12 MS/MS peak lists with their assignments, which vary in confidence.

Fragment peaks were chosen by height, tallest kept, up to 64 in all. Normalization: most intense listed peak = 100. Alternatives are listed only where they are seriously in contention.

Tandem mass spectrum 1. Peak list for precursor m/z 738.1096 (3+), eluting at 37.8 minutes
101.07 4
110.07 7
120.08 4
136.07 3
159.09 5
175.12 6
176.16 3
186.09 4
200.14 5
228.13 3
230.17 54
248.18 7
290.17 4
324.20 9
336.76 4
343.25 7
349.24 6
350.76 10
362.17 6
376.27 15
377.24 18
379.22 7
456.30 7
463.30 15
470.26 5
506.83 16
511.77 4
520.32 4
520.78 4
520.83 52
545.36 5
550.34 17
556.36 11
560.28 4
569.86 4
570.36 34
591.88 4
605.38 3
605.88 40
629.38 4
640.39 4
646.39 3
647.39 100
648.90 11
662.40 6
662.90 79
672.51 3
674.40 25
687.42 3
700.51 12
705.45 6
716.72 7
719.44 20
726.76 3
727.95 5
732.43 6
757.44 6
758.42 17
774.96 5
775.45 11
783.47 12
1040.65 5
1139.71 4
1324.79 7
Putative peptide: (+229.16)-LK(+229.16)PNEVANIQPSSK(+229.16)
Estimated confidence: confident, 99%
Intensity explained: 73%
Fragment annotation:
101.07 4 immonium Q
110.07 7 n/a
120.08 4 n/a
136.07 3 n/a
159.09 5 n/a
175.12 6 n/a
176.16 3 n/a
186.09 4 internal AN
200.14 5 internal NI-CO
228.13 3 internal NI
230.17 54 cleaved tag
248.18 7 n/a
290.17 4 n/a
324.20 9 y4++
336.76 4 n/a
343.25 7 b1+
349.24 6 n/a
350.76 10 b2++
362.17 6 n/a
376.27 15 y1+
377.24 18 n/a
379.22 7 y5-H2O++
456.30 7 b4++
463.30 15 y2+
470.26 5 n/a
506.83 16 n/a
511.77 4 n/a
520.32 4 n/a
520.78 4 n/a
520.83 52 b5++
545.36 5 n/a
550.34 17 y3+
556.36 11 n/a
560.28 4 n/a
569.86 4 n/a
570.36 34 b6++
591.88 4 n/a
605.38 3 n/a
605.88 40 b7++
629.38 4 y4-H2O+
640.39 4 n/a
646.39 3 n/a
647.39 100 y4+
648.90 11 n/a
662.40 6 n/a
662.90 79 b8++
672.51 3 a2+
674.40 25 n/a
687.42 3 n/a
700.51 12 b2+
705.45 6 n/a
716.72 7 n/a
719.44 20 b9++
726.76 3 n/a
727.95 5 n/a
732.43 6 precursor-NH3+++
757.44 6 y5-H2O+
758.42 17 y5-NH3+
774.96 5 b10-NH3++
775.45 11 y5+
783.47 12 b10++
1040.65 5 b5+
1139.71 4 b6+
1324.79 7 b8+

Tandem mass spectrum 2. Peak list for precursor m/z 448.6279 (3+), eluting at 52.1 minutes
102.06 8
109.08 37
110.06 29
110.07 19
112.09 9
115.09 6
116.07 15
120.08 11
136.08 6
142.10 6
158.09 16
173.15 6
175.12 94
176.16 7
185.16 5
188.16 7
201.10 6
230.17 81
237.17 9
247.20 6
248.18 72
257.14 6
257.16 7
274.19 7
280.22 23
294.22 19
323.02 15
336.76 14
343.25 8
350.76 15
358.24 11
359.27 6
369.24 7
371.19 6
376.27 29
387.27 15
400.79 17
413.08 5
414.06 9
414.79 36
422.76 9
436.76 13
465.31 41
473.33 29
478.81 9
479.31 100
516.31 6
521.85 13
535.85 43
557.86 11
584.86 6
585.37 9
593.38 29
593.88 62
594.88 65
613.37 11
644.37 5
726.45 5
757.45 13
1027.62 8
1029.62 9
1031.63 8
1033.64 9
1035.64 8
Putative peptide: (+229.16)-K(+229.16)LQELVR
Estimated confidence: confident, 99%
Intensity explained: 39%
Fragment annotation:
102.06 8 immonium E
109.08 37 n/a
110.06 29 n/a
110.07 19 n/a
112.09 9 immonium R-NH3
115.09 6 n/a
116.07 15 n/a
120.08 11 n/a
136.08 6 n/a
142.10 6 n/a
158.09 16 y1-NH3+
173.15 6 n/a
175.12 94 y1+
176.16 7 n/a
185.16 5 n/a
188.16 7 n/a
201.10 6 n/a
230.17 81 cleaved tag
237.17 9 n/a
247.20 6 n/a
248.18 72 n/a
257.14 6 n/a
257.16 7 y2-NH3+
274.19 7 y2+
280.22 23 n/a
294.22 19 b1++
323.02 15 n/a
336.76 14 n/a
343.25 8 n/a
350.76 15 b2++
358.24 11 n/a
359.27 6 n/a
369.24 7 n/a
371.19 6 internal LQE
376.27 29 n/a
387.27 15 y3+
400.79 17 n/a
413.08 5 n/a
414.06 9 n/a
414.79 36 b3++
422.76 9 n/a
436.76 13 n/a
465.31 41 n/a
473.33 29 n/a
478.81 9 n/a
479.31 100 b4++
516.31 6 y4+
521.85 13 n/a
535.85 43 b5++
557.86 11 n/a
584.86 6 n/a
585.37 9 n/a
593.38 29 n/a
593.88 62 n/a
594.88 65 n/a
613.37 11 n/a
644.37 5 y5+
726.45 5 n/a
757.45 13 y6+
1027.62 8 n/a
1029.62 9 n/a
1031.63 8 n/a
1033.64 9 n/a
1035.64 8 n/a

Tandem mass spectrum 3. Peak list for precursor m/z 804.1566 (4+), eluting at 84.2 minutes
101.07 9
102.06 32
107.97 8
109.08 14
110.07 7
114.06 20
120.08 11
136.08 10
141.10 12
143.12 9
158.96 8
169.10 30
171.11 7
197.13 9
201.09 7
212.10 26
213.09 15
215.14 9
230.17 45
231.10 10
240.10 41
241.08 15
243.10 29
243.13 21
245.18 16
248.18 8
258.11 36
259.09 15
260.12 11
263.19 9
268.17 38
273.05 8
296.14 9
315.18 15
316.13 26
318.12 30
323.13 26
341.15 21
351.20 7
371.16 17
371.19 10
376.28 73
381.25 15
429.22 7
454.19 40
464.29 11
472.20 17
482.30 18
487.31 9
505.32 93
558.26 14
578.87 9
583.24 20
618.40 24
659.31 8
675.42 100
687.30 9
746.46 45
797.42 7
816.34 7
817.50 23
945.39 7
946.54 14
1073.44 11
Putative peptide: (+42.01)-AEQTEPAVITPAM(+15.99)LEEEEQLEAAGLEK(+229.16)
Estimated confidence: fairly confident, 90%
Intensity explained: 76%
Fragment annotation:
101.07 9 immonium Q
102.06 32 immonium E
107.97 8 n/a
109.08 14 n/a
110.07 7 n/a
114.06 20 b1+
120.08 11 n/a
136.08 10 n/a
141.10 12 internal PA-CO
143.12 9 internal AV-CO
158.96 8 n/a
169.10 30 internal PA
171.11 7 internal AV
197.13 9 internal IT-H2O
201.09 7 internal EA
212.10 26 n/a
213.09 15 internal TE-H2O
215.14 9 internal IT
230.17 45 cleaved tag
231.10 10 internal TE
240.10 41 internal EQ-H2O
241.08 15 internal EE-H2O
243.10 29 b2+
243.13 21 internal LE
245.18 16 n/a
248.18 8 n/a
258.11 36 internal EQ
259.09 15 internal EE
260.12 11 n/a
263.19 9 n/a
268.17 38 internal PAV
273.05 8 n/a
296.14 9 n/a
315.18 15 n/a
316.13 26 internal PAM(+15.99)
318.12 30 n/a
323.13 26 n/a
341.15 21 n/a
351.20 7 n/a
371.16 17 b3+
371.19 10 internal EQL
376.28 73 y1+
381.25 15 internal PAVI
429.22 7 internal PAM(+15.99)L
454.19 40 b4-H2O+
464.29 11 n/a
472.20 17 b4+
482.30 18 internal PAVIT
487.31 9 y2-H2O+
505.32 93 y2+
558.26 14 internal PAM(+15.99)LE
578.87 9 n/a
583.24 20 b5-H2O+
618.40 24 y3+
659.31 8 n/a
675.42 100 y4+
687.30 9 internal PAM(+15.99)LEE
746.46 45 y5+
797.42 7 n/a
816.34 7 n/a
817.50 23 y6+
945.39 7 n/a
946.54 14 y7+
1073.44 11 n/a

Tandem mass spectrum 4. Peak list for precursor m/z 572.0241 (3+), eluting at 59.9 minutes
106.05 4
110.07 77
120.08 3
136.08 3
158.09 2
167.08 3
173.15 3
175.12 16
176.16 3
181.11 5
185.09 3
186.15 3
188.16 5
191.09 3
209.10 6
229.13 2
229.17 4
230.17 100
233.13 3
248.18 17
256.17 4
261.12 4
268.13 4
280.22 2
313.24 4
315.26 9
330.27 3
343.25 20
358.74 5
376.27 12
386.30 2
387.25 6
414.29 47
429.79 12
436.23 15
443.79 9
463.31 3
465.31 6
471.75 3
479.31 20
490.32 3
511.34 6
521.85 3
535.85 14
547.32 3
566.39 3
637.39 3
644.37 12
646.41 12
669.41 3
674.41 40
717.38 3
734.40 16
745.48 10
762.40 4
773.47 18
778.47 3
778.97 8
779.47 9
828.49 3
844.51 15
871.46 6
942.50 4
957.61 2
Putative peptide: (+229.16)-K(+229.16)EGLALPSTLAR
Estimated confidence: fairly confident, 90%
Intensity explained: 30%
Fragment annotation:
106.05 4 n/a
110.07 77 n/a
120.08 3 n/a
136.08 3 n/a
158.09 2 y1-NH3+
167.08 3 n/a
173.15 3 n/a
175.12 16 y1+
176.16 3 n/a
181.11 5 n/a
185.09 3 n/a
186.15 3 n/a
188.16 5 n/a
191.09 3 n/a
209.10 6 n/a
229.13 2 y2-NH3+
229.17 4 n/a
230.17 100 cleaved tag
233.13 3 n/a
248.18 17 n/a
256.17 4 n/a
261.12 4 n/a
268.13 4 n/a
280.22 2 n/a
313.24 4 n/a
315.26 9 n/a
330.27 3 n/a
343.25 20 n/a
358.74 5 b2++
376.27 12 n/a
386.30 2 n/a
387.25 6 b3++
414.29 47 n/a
429.79 12 n/a
436.23 15 n/a
443.79 9 b4++
463.31 3 n/a
465.31 6 n/a
471.75 3 n/a
479.31 20 b5++
490.32 3 n/a
511.34 6 n/a
521.85 3 n/a
535.85 14 b6++
547.32 3 y5+
566.39 3 n/a
637.39 3 n/a
644.37 12 y6+
646.41 12 n/a
669.41 3 b9-H2O++
674.41 40 n/a
717.38 3 n/a
734.40 16 n/a
745.48 10 n/a
762.40 4 n/a
773.47 18 n/a
778.47 3 n/a
778.97 8 n/a
779.47 9 n/a
828.49 3 y8+
844.51 15 n/a
871.46 6 n/a
942.50 4 n/a
957.61 2 b5+

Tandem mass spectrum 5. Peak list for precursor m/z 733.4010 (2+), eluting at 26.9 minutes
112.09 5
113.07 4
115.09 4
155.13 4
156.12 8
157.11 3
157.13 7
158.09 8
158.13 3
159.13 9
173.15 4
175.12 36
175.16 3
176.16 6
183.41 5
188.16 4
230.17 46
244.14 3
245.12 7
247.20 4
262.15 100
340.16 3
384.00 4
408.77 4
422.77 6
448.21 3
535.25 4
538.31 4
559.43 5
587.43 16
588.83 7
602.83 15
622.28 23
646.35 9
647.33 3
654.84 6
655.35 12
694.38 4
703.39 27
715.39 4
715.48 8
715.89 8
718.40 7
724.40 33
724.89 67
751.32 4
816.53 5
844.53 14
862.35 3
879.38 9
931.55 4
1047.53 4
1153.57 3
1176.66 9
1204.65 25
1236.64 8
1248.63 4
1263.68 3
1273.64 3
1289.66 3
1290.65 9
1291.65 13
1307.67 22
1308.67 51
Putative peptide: (+229.16)-K(+229.16)QESSGESR
Estimated confidence: confident, 99%
Intensity explained: 62%
Fragment annotation:
112.09 5 immonium R-NH3
113.07 4 n/a
115.09 4 n/a
155.13 4 n/a
156.12 8 n/a
157.11 3 y1-H2O+
157.13 7 n/a
158.09 8 y1-NH3+
158.13 3 n/a
159.13 9 n/a
173.15 4 n/a
175.12 36 y1+
175.16 3 n/a
176.16 6 n/a
183.41 5 n/a
188.16 4 n/a
230.17 46 cleaved tag
244.14 3 y2-H2O+
245.12 7 y2-NH3+
247.20 4 n/a
262.15 100 y2+
340.16 3 n/a
384.00 4 n/a
408.77 4 n/a
422.77 6 n/a
448.21 3 y4+
535.25 4 y5+
538.31 4 b6++
559.43 5 a1+
587.43 16 b1+
588.83 7 n/a
602.83 15 b7++
622.28 23 y6+
646.35 9 b8++
647.33 3 n/a
654.84 6 n/a
655.35 12 n/a
694.38 4 n/a
703.39 27 n/a
715.39 4 n/a
715.48 8 b2+
715.89 8 n/a
718.40 7 n/a
724.40 33 precursor-H2O++
724.89 67 precursor-NH3++
751.32 4 y7+
816.53 5 a3+
844.53 14 b3+
862.35 3 y8-NH3+
879.38 9 y8+
931.55 4 b4+
1047.53 4 n/a
1153.57 3 n/a
1176.66 9 a7+
1204.65 25 b7+
1236.64 8 n/a
1248.63 4 n/a
1263.68 3 n/a
1273.64 3 n/a
1289.66 3 n/a
1290.65 9 n/a
1291.65 13 n/a
1307.67 22 n/a
1308.67 51 n/a

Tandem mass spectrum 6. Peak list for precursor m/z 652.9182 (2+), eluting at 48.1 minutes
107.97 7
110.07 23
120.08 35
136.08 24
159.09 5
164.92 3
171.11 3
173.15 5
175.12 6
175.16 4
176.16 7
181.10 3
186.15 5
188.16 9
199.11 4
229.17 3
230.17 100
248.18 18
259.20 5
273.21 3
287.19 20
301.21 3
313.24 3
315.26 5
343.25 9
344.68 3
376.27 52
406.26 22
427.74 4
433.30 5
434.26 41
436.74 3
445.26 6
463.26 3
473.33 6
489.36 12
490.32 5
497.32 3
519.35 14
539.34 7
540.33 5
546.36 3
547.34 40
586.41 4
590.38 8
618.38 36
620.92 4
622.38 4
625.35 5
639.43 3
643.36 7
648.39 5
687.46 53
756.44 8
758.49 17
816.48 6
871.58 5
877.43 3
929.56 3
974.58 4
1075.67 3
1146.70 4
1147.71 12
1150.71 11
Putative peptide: (+229.16)-GFLAPTLK(+229.16)
Estimated confidence: confident, 99%
Intensity explained: 64%
Fragment annotation:
107.97 7 n/a
110.07 23 n/a
120.08 35 immonium F
136.08 24 n/a
159.09 5 n/a
164.92 3 n/a
171.11 3 internal PT-CO
173.15 5 n/a
175.12 6 n/a
175.16 4 n/a
176.16 7 n/a
181.10 3 internal PT-H2O
186.15 5 n/a
188.16 9 n/a
199.11 4 internal PT
229.17 3 n/a
230.17 100 cleaved tag
248.18 18 n/a
259.20 5 a1+
273.21 3 n/a
287.19 20 b1+
301.21 3 n/a
313.24 3 n/a
315.26 5 n/a
343.25 9 n/a
344.68 3 n/a
376.27 52 y1+
406.26 22 a2+
427.74 4 n/a
433.30 5 n/a
434.26 41 b2+
436.74 3 n/a
445.26 6 n/a
463.26 3 n/a
473.33 6 n/a
489.36 12 y2+
490.32 5 n/a
497.32 3 n/a
519.35 14 a3+
539.34 7 n/a
540.33 5 n/a
546.36 3 n/a
547.34 40 b3+
586.41 4 n/a
590.38 8 a4+
618.38 36 b4+
620.92 4 n/a
622.38 4 n/a
625.35 5 n/a
639.43 3 n/a
643.36 7 n/a
648.39 5 n/a
687.46 53 y4+
756.44 8 n/a
758.49 17 y5+
816.48 6 b6+
871.58 5 y6+
877.43 3 n/a
929.56 3 b7+
974.58 4 n/a
1075.67 3 n/a
1146.70 4 n/a
1147.71 12 n/a
1150.71 11 n/a

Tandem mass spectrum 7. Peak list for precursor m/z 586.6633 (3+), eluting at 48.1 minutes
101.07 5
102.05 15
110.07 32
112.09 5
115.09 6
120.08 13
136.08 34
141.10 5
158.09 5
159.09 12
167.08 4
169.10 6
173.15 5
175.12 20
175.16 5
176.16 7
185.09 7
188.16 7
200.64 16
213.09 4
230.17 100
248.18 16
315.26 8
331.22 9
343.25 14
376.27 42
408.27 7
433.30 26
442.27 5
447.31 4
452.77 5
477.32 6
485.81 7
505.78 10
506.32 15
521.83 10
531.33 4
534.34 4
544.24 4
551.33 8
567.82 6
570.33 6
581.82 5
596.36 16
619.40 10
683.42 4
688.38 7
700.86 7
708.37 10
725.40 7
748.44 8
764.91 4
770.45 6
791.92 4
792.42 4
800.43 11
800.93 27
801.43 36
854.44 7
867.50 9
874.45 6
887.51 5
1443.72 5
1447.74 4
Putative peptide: (+229.16)-LYLEREEYGK(+229.16)
Estimated confidence: confident, 99%
Intensity explained: 47%
Fragment annotation:
101.07 5 n/a
102.05 15 immonium E
110.07 32 n/a
112.09 5 immonium R-NH3
115.09 6 n/a
120.08 13 n/a
136.08 34 immonium Y
141.10 5 n/a
158.09 5 n/a
159.09 12 n/a
167.08 4 n/a
169.10 6 n/a
173.15 5 n/a
175.12 20 n/a
175.16 5 n/a
176.16 7 n/a
185.09 7 n/a
188.16 7 n/a
200.64 16 n/a
213.09 4 n/a
230.17 100 cleaved tag
248.18 16 n/a
315.26 8 a1+
331.22 9 n/a
343.25 14 b1+
376.27 42 y1+
408.27 7 n/a
433.30 26 y2+
442.27 5 n/a
447.31 4 n/a
452.77 5 b5++
477.32 6 n/a
485.81 7 n/a
505.78 10 y6++
506.32 15 b2+
521.83 10 n/a
531.33 4 n/a
534.34 4 n/a
544.24 4 internal EREE
551.33 8 n/a
567.82 6 n/a
570.33 6 n/a
581.82 5 b7++
596.36 16 y3+
619.40 10 b3+
683.42 4 n/a
688.38 7 n/a
700.86 7 n/a
708.37 10 y9++
725.40 7 y4+
748.44 8 b4+
764.91 4 n/a
770.45 6 n/a
791.92 4 n/a
792.42 4 n/a
800.43 11 n/a
800.93 27 n/a
801.43 36 n/a
854.44 7 y5+
867.50 9 n/a
874.45 6 n/a
887.51 5 b5-NH3+
1443.72 5 n/a
1447.74 4 n/a

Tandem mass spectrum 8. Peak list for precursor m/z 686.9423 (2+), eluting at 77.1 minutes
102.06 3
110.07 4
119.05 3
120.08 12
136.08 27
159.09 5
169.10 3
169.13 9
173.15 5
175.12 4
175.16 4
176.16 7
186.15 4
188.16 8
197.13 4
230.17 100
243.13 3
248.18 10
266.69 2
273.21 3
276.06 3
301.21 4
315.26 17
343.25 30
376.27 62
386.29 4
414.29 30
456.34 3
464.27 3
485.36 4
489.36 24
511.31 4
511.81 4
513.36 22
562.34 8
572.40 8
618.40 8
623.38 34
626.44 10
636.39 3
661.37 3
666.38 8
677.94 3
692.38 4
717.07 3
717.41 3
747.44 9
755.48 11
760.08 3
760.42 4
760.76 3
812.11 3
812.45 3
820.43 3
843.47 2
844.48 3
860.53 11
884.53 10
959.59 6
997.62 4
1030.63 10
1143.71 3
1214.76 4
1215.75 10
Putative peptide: (+229.16)-LAVLEEIK(+229.16)
Estimated confidence: confident, 99%
Intensity explained: 60%
Fragment annotation:
102.06 3 immonium E
110.07 4 n/a
119.05 3 n/a
120.08 12 n/a
136.08 27 n/a
159.09 5 n/a
169.10 3 n/a
169.13 9 n/a
173.15 5 n/a
175.12 4 n/a
175.16 4 n/a
176.16 7 n/a
186.15 4 n/a
188.16 8 n/a
197.13 4 n/a
230.17 100 cleaved tag
243.13 3 internal LE
248.18 10 n/a
266.69 2 n/a
273.21 3 n/a
276.06 3 n/a
301.21 4 n/a
315.26 17 a1+
343.25 30 b1+
376.27 62 y1+
386.29 4 a2+
414.29 30 b2+
456.34 3 n/a
464.27 3 n/a
485.36 4 a3+
489.36 24 y2+
511.31 4 n/a
511.81 4 n/a
513.36 22 b3+
562.34 8 n/a
572.40 8 n/a
618.40 8 y3+
623.38 34 n/a
626.44 10 b4+
636.39 3 n/a
661.37 3 n/a
666.38 8 n/a
677.94 3 precursor-H2O++
692.38 4 n/a
717.07 3 n/a
717.41 3 n/a
747.44 9 y4+
755.48 11 b5+
760.08 3 n/a
760.42 4 n/a
760.76 3 n/a
812.11 3 n/a
812.45 3 n/a
820.43 3 n/a
843.47 2 n/a
844.48 3 n/a
860.53 11 y5+
884.53 10 b6+
959.59 6 y6+
997.62 4 b7+
1030.63 10 y7+
1143.71 3 n/a
1214.76 4 n/a
1215.75 10 n/a

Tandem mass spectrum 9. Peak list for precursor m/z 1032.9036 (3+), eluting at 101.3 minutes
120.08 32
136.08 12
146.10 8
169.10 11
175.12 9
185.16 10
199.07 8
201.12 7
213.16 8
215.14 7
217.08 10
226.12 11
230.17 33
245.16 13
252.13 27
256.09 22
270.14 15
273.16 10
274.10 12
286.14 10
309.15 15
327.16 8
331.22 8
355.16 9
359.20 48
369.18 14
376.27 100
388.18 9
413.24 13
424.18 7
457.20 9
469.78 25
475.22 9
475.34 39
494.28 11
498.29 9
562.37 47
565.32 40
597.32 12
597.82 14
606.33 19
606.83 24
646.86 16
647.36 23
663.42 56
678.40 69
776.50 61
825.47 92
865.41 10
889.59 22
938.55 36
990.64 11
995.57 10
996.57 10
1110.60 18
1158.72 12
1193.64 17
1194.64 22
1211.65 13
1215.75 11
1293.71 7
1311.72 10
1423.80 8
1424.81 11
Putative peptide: (+229.16)-TYALFIGDTVLVDEDGPATILTSVK(+229.16)
Estimated confidence: confident, 99%
Intensity explained: 74%
Fragment annotation:
120.08 32 immonium F
136.08 12 immonium Y
146.10 8 n/a
169.10 11 internal PA
175.12 9 n/a
185.16 10 internal VL-CO
199.07 8 internal DT-H2O
201.12 7 internal TV
213.16 8 internal VL
215.14 7 internal TI
217.08 10 internal DT
226.12 11 internal GPA
230.17 33 cleaved tag
245.16 13 n/a
252.13 27 internal PAT-H2O
256.09 22 internal GDT-H2O
270.14 15 internal PAT
273.16 10 n/a
274.10 12 internal GDT
286.14 10 internal IGD
309.15 15 n/a
327.16 8 internal GPAT
331.22 8 b1+
355.16 9 n/a
359.20 48 n/a
369.18 14 n/a
376.27 100 y1+
388.18 9 n/a
413.24 13 n/a
424.18 7 n/a
457.20 9 n/a
469.78 25 n/a
475.22 9 n/a
475.34 39 y2+
494.28 11 b2+
498.29 9 n/a
562.37 47 y3+
565.32 40 b3+
597.32 12 n/a
597.82 14 n/a
606.33 19 n/a
606.83 24 n/a
646.86 16 n/a
647.36 23 n/a
663.42 56 y4+
678.40 69 b4+
776.50 61 y5+
825.47 92 b5+
865.41 10 n/a
889.59 22 y6+
938.55 36 b6+
990.64 11 y7+
995.57 10 b7+
996.57 10 b7+ isotope
1110.60 18 b8+
1158.72 12 y9+
1193.64 17 b9-H2O+
1194.64 22 b9-H2O+ isotope
1211.65 13 b9+
1215.75 11 y10+
1293.71 7 y23-NH3++
1311.72 10 n/a
1423.80 8 b11+
1424.81 11 b11+ isotope

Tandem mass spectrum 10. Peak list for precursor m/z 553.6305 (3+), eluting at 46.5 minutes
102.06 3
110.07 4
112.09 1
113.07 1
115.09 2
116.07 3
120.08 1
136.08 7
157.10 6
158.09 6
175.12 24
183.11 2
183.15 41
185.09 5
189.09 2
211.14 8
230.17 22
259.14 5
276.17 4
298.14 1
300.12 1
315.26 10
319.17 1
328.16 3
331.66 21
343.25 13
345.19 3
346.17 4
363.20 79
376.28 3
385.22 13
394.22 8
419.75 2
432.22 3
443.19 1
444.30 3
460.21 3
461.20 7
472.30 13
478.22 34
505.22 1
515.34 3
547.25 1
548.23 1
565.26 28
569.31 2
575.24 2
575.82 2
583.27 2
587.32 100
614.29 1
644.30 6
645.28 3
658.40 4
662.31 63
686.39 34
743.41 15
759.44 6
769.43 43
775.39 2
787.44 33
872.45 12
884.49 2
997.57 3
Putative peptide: (+229.16)-IEDVTPIPSDSTR
Estimated confidence: confident, 99%
Intensity explained: 89%
Fragment annotation:
102.06 3 immonium E
110.07 4 n/a
112.09 1 immonium R-NH3
113.07 1 n/a
115.09 2 n/a
116.07 3 n/a
120.08 1 n/a
136.08 7 n/a
157.10 6 internal PS-CO
158.09 6 y1-NH3+
175.12 24 y1+
183.11 2 n/a
183.15 41 internal PI-CO
185.09 5 internal PS
189.09 2 internal ST
211.14 8 internal PI
230.17 22 cleaved tag
259.14 5 y2-NH3+
276.17 4 y2+
298.14 1 n/a
300.12 1 internal PSD
315.26 10 a1+
319.17 1 n/a
328.16 3 n/a
331.66 21 y6++
343.25 13 b1+
345.19 3 y3-H2O+
346.17 4 y3-NH3+
363.20 79 y3+
376.28 3 n/a
385.22 13 n/a
394.22 8 n/a
419.75 2 n/a
432.22 3 n/a
443.19 1 n/a
444.30 3 a2+
460.21 3 y4-H2O+
461.20 7 y4-NH3+
472.30 13 b2+
478.22 34 y4+
505.22 1 n/a
515.34 3 n/a
547.25 1 y5-H2O+
548.23 1 y5-NH3+
565.26 28 y5+
569.31 2 b3-H2O+
575.24 2 n/a
575.82 2 n/a
583.27 2 n/a
587.32 100 b3+
614.29 1 n/a
644.30 6 y6-H2O+
645.28 3 y6-NH3+
658.40 4 a4+
662.31 63 y6+
686.39 34 b4+
743.41 15 n/a
759.44 6 a5+
769.43 43 b5-H2O+
775.39 2 y7+
787.44 33 b5+
872.45 12 y8+
884.49 2 b6+
997.57 3 b7+

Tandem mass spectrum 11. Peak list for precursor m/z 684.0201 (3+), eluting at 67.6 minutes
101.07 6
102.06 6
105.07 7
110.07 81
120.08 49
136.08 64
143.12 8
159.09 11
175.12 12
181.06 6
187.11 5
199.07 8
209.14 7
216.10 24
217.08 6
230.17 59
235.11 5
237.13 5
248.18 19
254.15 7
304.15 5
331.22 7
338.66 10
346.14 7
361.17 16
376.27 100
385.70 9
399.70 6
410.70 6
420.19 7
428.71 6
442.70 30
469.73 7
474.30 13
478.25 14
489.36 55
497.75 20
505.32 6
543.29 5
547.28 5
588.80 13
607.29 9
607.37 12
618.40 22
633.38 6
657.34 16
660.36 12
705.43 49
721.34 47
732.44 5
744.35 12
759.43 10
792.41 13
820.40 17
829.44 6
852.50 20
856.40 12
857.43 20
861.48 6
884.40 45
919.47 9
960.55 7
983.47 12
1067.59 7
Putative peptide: (+229.16)-TM(+15.99)ENYVSQFSEIK(+229.16)
Estimated confidence: confident, 99%
Intensity explained: 61%
Fragment annotation:
101.07 6 immonium Q
102.06 6 immonium E
105.07 7 n/a
110.07 81 n/a
120.08 49 immonium F
136.08 64 immonium Y
143.12 8 n/a
159.09 11 n/a
175.12 12 n/a
181.06 6 n/a
187.11 5 internal VS
199.07 8 internal SE-H2O
209.14 7 n/a
216.10 24 internal SQ
217.08 6 internal SE
230.17 59 cleaved tag
235.11 5 internal FS
237.13 5 n/a
248.18 19 n/a
254.15 7 n/a
304.15 5 n/a
331.22 7 b1+
338.66 10 n/a
346.14 7 n/a
361.17 16 n/a
376.27 100 y1+
385.70 9 n/a
399.70 6 n/a
410.70 6 n/a
420.19 7 n/a
428.71 6 n/a
442.70 30 n/a
469.73 7 n/a
474.30 13 n/a
478.25 14 b2+
489.36 55 y2+
497.75 20 n/a
505.32 6 n/a
543.29 5 b3-CH4SO+
547.28 5 n/a
588.80 13 n/a
607.29 9 b3+
607.37 12 n/a
618.40 22 y3+
633.38 6 n/a
657.34 16 b4-CH4SO+
660.36 12 n/a
705.43 49 y4+
721.34 47 b4+
732.44 5 n/a
744.35 12 n/a
759.43 10 n/a
792.41 13 n/a
820.40 17 b5-CH4SO+
829.44 6 n/a
852.50 20 y5+
856.40 12 a5+
857.43 20 n/a
861.48 6 n/a
884.40 45 b5+
919.47 9 b6-CH4SO+
960.55 7 n/a
983.47 12 b6+
1067.59 7 y7+

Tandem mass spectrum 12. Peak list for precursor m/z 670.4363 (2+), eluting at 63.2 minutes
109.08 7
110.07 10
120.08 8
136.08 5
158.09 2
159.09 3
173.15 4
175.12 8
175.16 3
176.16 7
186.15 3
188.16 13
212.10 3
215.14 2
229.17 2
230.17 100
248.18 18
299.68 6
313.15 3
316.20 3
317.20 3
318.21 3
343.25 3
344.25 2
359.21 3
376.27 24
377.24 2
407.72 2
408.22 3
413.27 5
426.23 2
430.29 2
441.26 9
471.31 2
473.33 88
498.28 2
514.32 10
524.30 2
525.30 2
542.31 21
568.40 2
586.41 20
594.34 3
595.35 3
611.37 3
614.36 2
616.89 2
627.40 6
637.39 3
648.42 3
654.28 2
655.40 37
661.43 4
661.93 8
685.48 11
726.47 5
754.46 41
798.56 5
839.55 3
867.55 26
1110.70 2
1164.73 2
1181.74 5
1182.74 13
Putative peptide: (+229.16)-GSLAPVLPK(+229.16)
Estimated confidence: leaning, 75%
Other possibilities: something unlisted (doubtful, 25%)
Fragment annotation:
109.08 7 n/a
110.07 10 n/a
120.08 8 n/a
136.08 5 n/a
158.09 2 n/a
159.09 3 n/a
173.15 4 n/a
175.12 8 n/a
175.16 3 n/a
176.16 7 n/a
186.15 3 n/a
188.16 13 n/a
212.10 3 n/a
215.14 2 n/a
229.17 2 n/a
230.17 100 cleaved tag
248.18 18 n/a
299.68 6 n/a
313.15 3 n/a
316.20 3 n/a
317.20 3 n/a
318.21 3 n/a
343.25 3 n/a
344.25 2 n/a
359.21 3 n/a
376.27 24 y1+
377.24 2 n/a
407.72 2 n/a
408.22 3 n/a
413.27 5 n/a
426.23 2 n/a
430.29 2 n/a
441.26 9 n/a
471.31 2 n/a
473.33 88 y2+
498.28 2 n/a
514.32 10 n/a
524.30 2 n/a
525.30 2 n/a
542.31 21 n/a
568.40 2 y3-H2O+
586.41 20 y3+
594.34 3 n/a
595.35 3 n/a
611.37 3 n/a
614.36 2 n/a
616.89 2 n/a
627.40 6 a5+
637.39 3 b5-H2O+
648.42 3 n/a
654.28 2 n/a
655.40 37 b5+
661.43 4 precursor-H2O++
661.93 8 precursor-NH3++
685.48 11 y4+
726.47 5 a6+
754.46 41 b6+
798.56 5 n/a
839.55 3 a7+
867.55 26 b7+
1110.70 2 n/a
1164.73 2 n/a
1181.74 5 n/a
1182.74 13 n/a

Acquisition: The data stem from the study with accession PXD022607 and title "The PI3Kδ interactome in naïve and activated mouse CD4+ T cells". Species sampled: Mus musculus. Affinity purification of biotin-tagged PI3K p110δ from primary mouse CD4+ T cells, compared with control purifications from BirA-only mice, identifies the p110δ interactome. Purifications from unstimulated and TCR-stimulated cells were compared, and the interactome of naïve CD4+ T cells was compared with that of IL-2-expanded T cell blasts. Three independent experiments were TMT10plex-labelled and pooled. Conditions of this sample: material: CD4+ T cell blasts; extract: streptavidin affinity purification; mixed: p110δ-AviTag vs control pull-down, unstimulated vs TCR-stimulated. Protease used: trypsin. Peptides were fragmented with HCD and the spectra were recorded on Q Exactive Plus.